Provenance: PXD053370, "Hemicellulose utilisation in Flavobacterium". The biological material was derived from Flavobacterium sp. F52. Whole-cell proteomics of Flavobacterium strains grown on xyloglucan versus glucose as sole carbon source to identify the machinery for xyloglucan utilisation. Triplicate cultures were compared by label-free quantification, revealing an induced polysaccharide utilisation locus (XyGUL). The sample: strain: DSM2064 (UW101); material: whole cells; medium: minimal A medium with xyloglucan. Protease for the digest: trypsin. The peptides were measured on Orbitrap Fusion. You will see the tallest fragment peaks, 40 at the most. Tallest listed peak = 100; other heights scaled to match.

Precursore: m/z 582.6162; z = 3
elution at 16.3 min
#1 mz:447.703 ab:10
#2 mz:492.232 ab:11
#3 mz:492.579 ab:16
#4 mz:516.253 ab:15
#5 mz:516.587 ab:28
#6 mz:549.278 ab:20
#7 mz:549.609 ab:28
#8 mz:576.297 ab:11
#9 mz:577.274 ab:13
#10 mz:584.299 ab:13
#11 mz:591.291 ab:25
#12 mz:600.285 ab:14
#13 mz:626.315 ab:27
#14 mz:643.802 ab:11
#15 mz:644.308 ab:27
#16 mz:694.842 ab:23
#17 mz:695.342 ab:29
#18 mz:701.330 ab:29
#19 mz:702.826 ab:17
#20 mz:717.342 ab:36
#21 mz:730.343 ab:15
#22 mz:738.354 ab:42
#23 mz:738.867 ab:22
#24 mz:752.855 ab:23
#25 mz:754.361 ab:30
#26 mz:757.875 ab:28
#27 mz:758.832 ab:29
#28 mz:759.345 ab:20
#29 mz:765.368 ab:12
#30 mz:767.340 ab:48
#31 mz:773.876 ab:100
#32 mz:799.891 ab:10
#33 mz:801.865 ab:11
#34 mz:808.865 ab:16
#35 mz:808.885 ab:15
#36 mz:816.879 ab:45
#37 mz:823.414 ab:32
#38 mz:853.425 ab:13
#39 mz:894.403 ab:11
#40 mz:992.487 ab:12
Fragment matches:
- 492.232: y(4)
- 591.291: y(5)
- 702.826: y(12)²⁺
- 754.361: y(6)
- 758.832: y(13)-NH3²⁺
- 767.340: y(13)²⁺
- 816.879: y(14)²⁺
- 853.425: y(7)
- 992.487: b(9)
Best hit: IVEDHNGQVYVESEK
ID confidence: very strong, 99%
Modified residues: none
Formula: C75H116N20O28
Backbone bonds with an ion: 7 of 14
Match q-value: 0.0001
Neutral mass: 1744.827 Da
Residues the ladder does not order: D4-Q8, E12-K15